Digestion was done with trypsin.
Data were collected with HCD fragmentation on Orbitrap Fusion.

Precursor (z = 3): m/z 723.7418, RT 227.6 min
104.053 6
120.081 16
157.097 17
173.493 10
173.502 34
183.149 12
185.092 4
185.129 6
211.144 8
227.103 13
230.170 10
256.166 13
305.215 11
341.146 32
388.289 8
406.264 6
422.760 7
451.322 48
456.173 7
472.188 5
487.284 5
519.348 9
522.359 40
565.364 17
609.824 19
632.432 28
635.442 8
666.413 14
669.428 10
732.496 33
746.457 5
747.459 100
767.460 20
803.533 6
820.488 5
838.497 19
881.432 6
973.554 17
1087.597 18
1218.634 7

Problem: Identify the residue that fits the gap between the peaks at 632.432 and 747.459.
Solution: The gap amounts to 115.027; the matching residue is aspartate (D) at residue mass 115.027.

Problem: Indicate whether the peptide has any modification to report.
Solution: Yes, a TMTpro tag on the N-terminus and a TMTpro tag on K14.

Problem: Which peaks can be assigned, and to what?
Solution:
451.32,y1+ +K[TMTpro]
565.36,y2+ +N
666.41,y3+ +T
767.46,y4+ +T
838.50,y5+ +A
406.26,b1+ +[TMTpro]-T
519.35,b2+ +L
632.43,b3+ +I
747.46,b4+ +D
973.55,b6+ +PE
1087.60,b7+ +N
1218.63,b8+ +M
820.49,y5-H2O+
185.13,internal LA
227.10,internal PE
341.15,internal PEN
456.17,internal DPEN
472.19,internal PENM
104.05,imm(M)
305.22,cleaved tag

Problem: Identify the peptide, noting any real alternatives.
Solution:
- [TMTpro]-TLIDPENMLATTNK[TMTpro] (confident, 99%)

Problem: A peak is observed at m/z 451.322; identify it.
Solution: m/z 451.322 is y1+: the last residue (K), charge 1+.

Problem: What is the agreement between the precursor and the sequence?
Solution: The theoretical value, m/z 723.7409, yields a relative error of +1.3 ppm.

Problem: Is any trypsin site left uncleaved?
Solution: Missed sites: 0.